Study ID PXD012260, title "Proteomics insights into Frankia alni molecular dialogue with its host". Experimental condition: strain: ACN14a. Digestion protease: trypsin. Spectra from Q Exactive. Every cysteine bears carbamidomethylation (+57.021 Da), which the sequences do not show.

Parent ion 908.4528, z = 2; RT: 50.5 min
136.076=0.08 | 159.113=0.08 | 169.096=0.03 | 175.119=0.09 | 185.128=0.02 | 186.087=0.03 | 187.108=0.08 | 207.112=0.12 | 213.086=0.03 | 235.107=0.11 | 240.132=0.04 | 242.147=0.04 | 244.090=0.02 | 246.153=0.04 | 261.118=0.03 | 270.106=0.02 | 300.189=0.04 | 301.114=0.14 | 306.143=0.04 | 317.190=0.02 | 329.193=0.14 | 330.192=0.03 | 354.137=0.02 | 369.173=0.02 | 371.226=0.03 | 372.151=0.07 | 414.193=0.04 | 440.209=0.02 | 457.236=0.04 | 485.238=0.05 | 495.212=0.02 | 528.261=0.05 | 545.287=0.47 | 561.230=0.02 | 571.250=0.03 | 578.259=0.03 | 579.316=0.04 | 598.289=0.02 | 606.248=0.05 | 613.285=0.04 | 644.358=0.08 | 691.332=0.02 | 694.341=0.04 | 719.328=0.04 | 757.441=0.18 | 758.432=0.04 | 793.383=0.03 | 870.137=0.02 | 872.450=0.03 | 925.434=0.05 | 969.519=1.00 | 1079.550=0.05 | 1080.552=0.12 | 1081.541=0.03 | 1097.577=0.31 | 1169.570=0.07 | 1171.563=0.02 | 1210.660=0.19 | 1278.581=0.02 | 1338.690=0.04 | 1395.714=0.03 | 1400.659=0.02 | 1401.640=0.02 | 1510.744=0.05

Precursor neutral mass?
Using (m/z − 1.00728) × 2, the mass is 1814.891 Da.

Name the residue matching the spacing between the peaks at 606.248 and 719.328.
They sit 113.080 apart, and that matches leucine or isoleucine (L/I) (residue mass 113.084).

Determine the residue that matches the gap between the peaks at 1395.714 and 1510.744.
Observed 115.030, residue mass 115.027, matched to asparagine (N) with deamidation.

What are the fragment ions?
y9 (969.519) | y5 (545.287) | y10 (1097.577) | y11 (1210.660) | y7 (757.441) | internal N[Deamidated]GQ (301.114) | y10-NH3 (1080.552) | a2 (207.112) | b2 (235.107) | y1 (175.119) | imm. Y (136.076) | y6 (644.358) | internal AN[Deamidated]GQ (372.151) | y5-NH3 (528.261) | y10-H2O (1079.550) | b6 (606.248) | y14 (1510.744) | b7 (719.328) | internal N[Deamidated]GQI (414.193) | y2 (246.153) | b3 (306.143) | internal QI (242.147) | y13 (1395.714) | y8 (872.450) | internal PD (213.086) | internal GQ (186.087) | y3 (317.190) | internal AN[Deamidated]G (244.090)

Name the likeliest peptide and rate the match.
- AYAN[Deamidated]GQIQPDLVPMAAR | 98%